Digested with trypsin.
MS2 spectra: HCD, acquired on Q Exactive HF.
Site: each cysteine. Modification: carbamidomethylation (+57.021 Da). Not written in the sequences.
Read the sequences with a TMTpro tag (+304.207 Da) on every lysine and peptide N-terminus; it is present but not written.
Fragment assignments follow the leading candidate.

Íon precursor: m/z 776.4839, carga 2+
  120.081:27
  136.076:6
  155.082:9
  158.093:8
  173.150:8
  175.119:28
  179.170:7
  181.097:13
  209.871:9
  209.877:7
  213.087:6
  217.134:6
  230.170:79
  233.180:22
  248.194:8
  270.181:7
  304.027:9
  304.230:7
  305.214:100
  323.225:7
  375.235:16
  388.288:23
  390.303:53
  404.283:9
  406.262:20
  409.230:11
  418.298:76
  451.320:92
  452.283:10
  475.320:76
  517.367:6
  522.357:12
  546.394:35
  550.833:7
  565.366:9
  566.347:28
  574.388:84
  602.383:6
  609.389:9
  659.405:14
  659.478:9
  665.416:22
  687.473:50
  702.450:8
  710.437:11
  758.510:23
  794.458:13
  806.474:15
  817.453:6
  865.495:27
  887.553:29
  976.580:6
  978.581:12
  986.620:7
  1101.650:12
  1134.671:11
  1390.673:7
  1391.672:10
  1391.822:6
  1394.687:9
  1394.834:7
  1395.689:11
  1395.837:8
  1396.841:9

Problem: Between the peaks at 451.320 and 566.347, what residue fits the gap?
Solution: The gap comes to 115.027. The residue that fits is aspartate (D), residue mass 115.027.

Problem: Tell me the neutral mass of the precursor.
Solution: First m/z − 1.00728, then × 2: 1550.953 Da.

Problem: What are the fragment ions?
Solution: y1 451.320; y2 566.347; y3 665.416; y4 794.458; y5 865.495; y6 978.581; y8 1134.671; b1 418.298; b2 475.320; b3 574.388; b4 687.473; b5 758.510; b6 887.553; b7 986.620; b8 1101.650; a1 390.303; a3 546.394; a4 659.478; internal-GVI 270.181; intact tag 305.214

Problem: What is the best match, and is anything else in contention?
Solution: IGVIAEVDK (prob. 99%)

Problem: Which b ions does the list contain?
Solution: b1, b2, b3, b4, b5, b6, b7 and b8.